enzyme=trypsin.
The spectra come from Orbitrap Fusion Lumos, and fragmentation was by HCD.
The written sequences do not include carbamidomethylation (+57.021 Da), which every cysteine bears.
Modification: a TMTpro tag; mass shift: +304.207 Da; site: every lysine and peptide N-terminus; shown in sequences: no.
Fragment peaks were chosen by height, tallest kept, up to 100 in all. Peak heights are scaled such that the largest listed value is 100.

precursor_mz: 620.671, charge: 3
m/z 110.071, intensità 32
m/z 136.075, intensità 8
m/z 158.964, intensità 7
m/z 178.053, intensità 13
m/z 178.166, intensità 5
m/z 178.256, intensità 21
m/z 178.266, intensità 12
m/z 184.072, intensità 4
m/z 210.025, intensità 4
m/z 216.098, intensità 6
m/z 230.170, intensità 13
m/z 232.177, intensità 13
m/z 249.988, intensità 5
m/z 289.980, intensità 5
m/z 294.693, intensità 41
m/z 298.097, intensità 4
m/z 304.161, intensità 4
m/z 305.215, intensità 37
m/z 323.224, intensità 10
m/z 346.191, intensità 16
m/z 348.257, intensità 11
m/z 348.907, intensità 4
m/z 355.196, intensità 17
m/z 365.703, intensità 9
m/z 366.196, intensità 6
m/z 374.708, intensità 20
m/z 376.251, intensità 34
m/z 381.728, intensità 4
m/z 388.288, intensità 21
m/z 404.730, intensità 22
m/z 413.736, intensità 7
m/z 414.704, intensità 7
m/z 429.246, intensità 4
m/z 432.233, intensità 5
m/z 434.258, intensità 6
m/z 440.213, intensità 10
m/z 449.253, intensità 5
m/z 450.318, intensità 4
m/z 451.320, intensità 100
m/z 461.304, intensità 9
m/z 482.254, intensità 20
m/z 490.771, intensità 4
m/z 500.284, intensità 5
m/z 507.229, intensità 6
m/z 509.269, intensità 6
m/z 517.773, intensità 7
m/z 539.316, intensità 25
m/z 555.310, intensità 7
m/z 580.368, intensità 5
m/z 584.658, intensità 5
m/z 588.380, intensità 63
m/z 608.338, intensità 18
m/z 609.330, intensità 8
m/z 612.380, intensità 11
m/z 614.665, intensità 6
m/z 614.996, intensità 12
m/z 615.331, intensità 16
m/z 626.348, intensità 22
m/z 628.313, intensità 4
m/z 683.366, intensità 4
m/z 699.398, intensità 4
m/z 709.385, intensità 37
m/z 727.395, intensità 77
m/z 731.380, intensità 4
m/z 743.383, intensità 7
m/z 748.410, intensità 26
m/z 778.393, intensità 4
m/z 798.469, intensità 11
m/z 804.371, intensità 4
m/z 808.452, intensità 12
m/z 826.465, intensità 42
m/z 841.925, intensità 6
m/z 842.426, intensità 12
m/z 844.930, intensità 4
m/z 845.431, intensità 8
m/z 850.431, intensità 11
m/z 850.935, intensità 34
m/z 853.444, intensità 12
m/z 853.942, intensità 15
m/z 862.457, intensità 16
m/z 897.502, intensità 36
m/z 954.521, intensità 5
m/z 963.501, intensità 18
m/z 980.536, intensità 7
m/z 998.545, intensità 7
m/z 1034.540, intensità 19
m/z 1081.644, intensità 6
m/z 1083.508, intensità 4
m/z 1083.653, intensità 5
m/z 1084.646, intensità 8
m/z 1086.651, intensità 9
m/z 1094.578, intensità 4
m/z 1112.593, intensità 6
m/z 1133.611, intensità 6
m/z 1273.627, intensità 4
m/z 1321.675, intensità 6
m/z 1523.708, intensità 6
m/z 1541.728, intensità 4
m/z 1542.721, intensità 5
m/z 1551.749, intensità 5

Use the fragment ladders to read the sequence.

For the precursor at m/z 620.671 in charge state 3+, the neutral mass is 1858.991 Da.

The y series goes from the C-terminus, and its starting value is water plus a proton (19.018):
y1 451.320: +432.302 = K(+304.21)
y2 588.380: +137.060 = H
y3 748.410: +160.030 = C(+57.02)
y4 862.457: +114.047 = N
y5 963.501: +101.044 = T
y6 1034.540: +71.039 = A
y7 1133.611: +99.071 = V
Subtracting the last y ion from MH+: 726.39 = an open gap

With a proton (1.007) as the starting point, the b ladder from the N-terminus reads:
b1 376.251: +375.244 = A with the terminal +304.21
b2 539.316: +163.065 = Y
b3 626.348: +87.032 = S
b4 727.395: +101.047 = T
b5 826.465: +99.070 = V
b6 897.502: +71.037 = A
b7 998.545: +101.043 = T
b8 1112.593: +114.048 = N
Delta mass, final b ion to full peptide (MH+ minus water): 729.39 = an open gap

So the match is AYSTVATNCHK, and its mass works out to 1858.986 Da.

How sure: secure
Annotated peaks:
- y1, 451.320
- b4, 727.395
- y2, 588.380
- b5, 826.465
- y2++, 294.693
- b4-H2O, 709.385
- cleaved tag, 305.215
- b6, 897.502
- b1, 376.251
- immonium H, 110.071
- y3, 748.410
- b2, 539.316
- b3, 626.348
- y5++, 482.254
- y3++, 374.708
- y6, 1034.540
- y5, 963.501
- b3-H2O, 608.338
- p-NH3+++ iso1, 615.331
- y4, 862.457
- b5-H2O, 808.452
- p-NH3+++, 614.996
- a5, 798.469
- a1, 348.257
- immonium Y, 136.075
- y4-NH3, 845.431
- b7-H2O, 980.536
- y6++, 517.773
- b7, 998.545
- y7, 1133.611
- b8, 1112.593
- y3-NH3++, 366.196
- internal TN, 216.098
- p-H2O+++, 614.665
- a4, 699.398
- internal CH, 298.097
- y3-NH3, 731.380
- b8-H2O, 1094.578